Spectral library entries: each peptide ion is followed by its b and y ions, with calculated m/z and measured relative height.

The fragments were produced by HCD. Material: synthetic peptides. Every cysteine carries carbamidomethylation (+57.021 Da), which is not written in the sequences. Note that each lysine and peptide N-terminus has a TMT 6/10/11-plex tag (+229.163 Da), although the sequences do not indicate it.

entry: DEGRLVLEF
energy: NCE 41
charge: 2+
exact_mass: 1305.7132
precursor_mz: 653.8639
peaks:
166.086 <250>(y1+) 344.185 <600>(b4++) 345.197 <400>(b1+) 400.727 <183>(b5++) 450.261 <317>(b6++) 474.240 <250>(b2+) 506.803 <217>(b7++) 531.261 <150>(b3+)
571.324 <300>(b8++) 800.446 <67>(b5+) 833.488 <367>(y7+) 899.515 <83>(b6+) 962.531 <1000>(y8+)

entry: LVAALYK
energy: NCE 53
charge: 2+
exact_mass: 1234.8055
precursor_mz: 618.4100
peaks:
343.254 <1000>(b1+) 376.276 <320>(y1+) 442.323 <580>(b2+) 513.360 <600>(b3+) 539.339 <160>(y2+) 584.397 <300>(b4+) 652.423 <50>(y3+) 697.481 <30>(b5+)
723.460 <20>(y4+) 794.497 <20>(y5+)

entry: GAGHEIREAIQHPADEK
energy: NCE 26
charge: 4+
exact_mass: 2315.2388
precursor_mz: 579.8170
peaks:
276.658 <20>(b4++) 341.180 <40>(b5++) 358.229 <20>(b2+) 376.276 <170>(y1+) 384.210 <40>(b9+++) 394.721 <550>(y5++) 415.250 <30>(b3+) 421.905 <10>(b10+++)
463.251 <30>(y6++) 464.591 <60>(b11+++) 475.772 <20>(b7++) 505.318 <260>(y2+) 510.278 <80>(b12+++) 540.293 <40>(b8++) 545.972 <60>(y12+++) 552.309 <40>(b4+)
566.308 <50>(b14+++) 575.812 <200>(b9++) 604.650 <40>(b15+++) 619.341 <30>(y9++) 620.345 <490>(y3+) 632.354 <270>(b10++) 681.352 <110>(b5+) 691.382 <450>(y4+)
696.383 <1000>(b11++) 764.913 <420>(b12++) 788.435 <450>(y5+) 794.436 <20>(b6+) 906.471 <10>(b15++) 925.494 <10>(y6+) 1237.674 <10>(y9+) 1263.701 <30>(b10+)
1391.759 <90>(b11+)

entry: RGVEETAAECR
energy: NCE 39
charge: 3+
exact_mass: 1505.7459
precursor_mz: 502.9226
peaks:
175.119 <430>(y1+) 193.639 <130>(b1++) 222.150 <160>(b2++) 268.118 <20>(y4++) 271.684 <50>(b3++) 303.637 <10>(y5++) 335.150 <1000>(y2+) 336.206 <460>(b4++)
386.271 <30>(b1+) 400.727 <490>(b5++) 443.293 <20>(b2+) 451.251 <530>(b6++) 464.192 <250>(y3+) 486.769 <740>(b7++) 522.288 <460>(b8++) 535.229 <660>(y4+)
542.361 <30>(b3+) 586.809 <280>(b9++) 606.266 <620>(y5+) 666.824 <60>(b10++) 671.404 <90>(b4+) 707.314 <430>(y6+) 800.446 <80>(b5+) 836.357 <190>(y7+)
901.494 <70>(b6+) 965.399 <70>(y8+) 972.531 <80>(b7+) 1043.568 <50>(b8+) 1064.468 <30>(y9+) 1121.489 <60>(y10+) 1172.611 <20>(b9+)

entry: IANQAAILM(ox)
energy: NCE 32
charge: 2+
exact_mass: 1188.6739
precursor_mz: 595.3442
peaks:
166.053 <380>(y1+) 279.137 <370>(y2+) 343.254 <40>(b1+) 392.221 <30>(y3+) 414.291 <40>(b2+) 528.334 <40>(b3+) 656.393 <200>(b4+) 727.430 <260>(b5+)
798.467 <1000>(b6+) 911.551 <490>(b7+) 1024.635 <110>(b8+)

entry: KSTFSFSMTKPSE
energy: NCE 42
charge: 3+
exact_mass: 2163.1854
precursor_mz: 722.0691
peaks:
148.060 <100>(y1+) 235.092 <360>(y2+) 294.218 <170>(b1++) 332.145 <540>(y3+) 337.734 <230>(b2++) 388.258 <750>(b3++) 461.792 <530>(b4++) 505.308 <1000>(b5++)
578.842 <450>(b6++) 587.428 <360>(b1+) 622.358 <660>(b7++) 687.878 <90>(b8++) 689.403 <320>(y4+) 775.508 <140>(b3+) 790.451 <200>(y5+) 921.491 <120>(y6+)
922.576 <140>(b4+) 1008.523 <120>(y7+) 1009.608 <160>(b5+) 1155.592 <40>(y8+) 1243.709 <150>(b7+) 1374.749 <30>(b8+) 1475.797 <30>(b9+)

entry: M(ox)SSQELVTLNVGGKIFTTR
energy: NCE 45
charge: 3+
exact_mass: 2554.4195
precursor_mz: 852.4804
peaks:
175.119 <853>(y1+) 276.167 <206>(y2+) 377.214 <353>(y3+) 464.238 <147>(b2+) 524.283 <323>(y4+) 526.327 <29>(y7++) 551.270 <235>(b3+) 554.837 <118>(y8++)
604.372 <118>(y9++) 637.367 <206>(y5+) 679.328 <353>(b4+) 717.935 <88>(y11++) 768.459 <88>(y12++) 808.371 <1000>(b5+) 817.993 <59>(y13++) 874.535 <29>(y14++)
921.455 <353>(b6+) 994.625 <29>(y6+) 1020.523 <59>(b7+) 1046.602 <88>(y17++) 1051.646 <206>(y7+) 1108.668 <794>(y8+) 1121.571 <29>(b8+) 1207.736 <323>(y9+)
1321.779 <529>(y10+) 1434.863 <265>(y11+) 1535.911 <412>(y12+) 1634.979 <147>(y13+) 1748.063 <59>(y14+)

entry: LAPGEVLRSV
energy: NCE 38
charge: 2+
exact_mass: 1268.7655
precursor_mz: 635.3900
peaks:
118.086 <20>(y1+) 205.118 <130>(y2+) 343.254 <1000>(b1+) 361.219 <70>(y3+) 414.291 <1000>(b2+) 428.748 <40>(y8++) 474.303 <70>(y4+) 511.344 <10>(b3+)
533.335 <390>(b8++) 568.366 <90>(b4+) 573.372 <270>(y5+) 576.851 <100>(b9++) 697.408 <690>(b5+) 702.414 <20>(y6+) 759.436 <60>(y7+) 796.477 <450>(b6+)
856.489 <720>(y8+) 909.561 <150>(b7+) 927.526 <510>(y9+)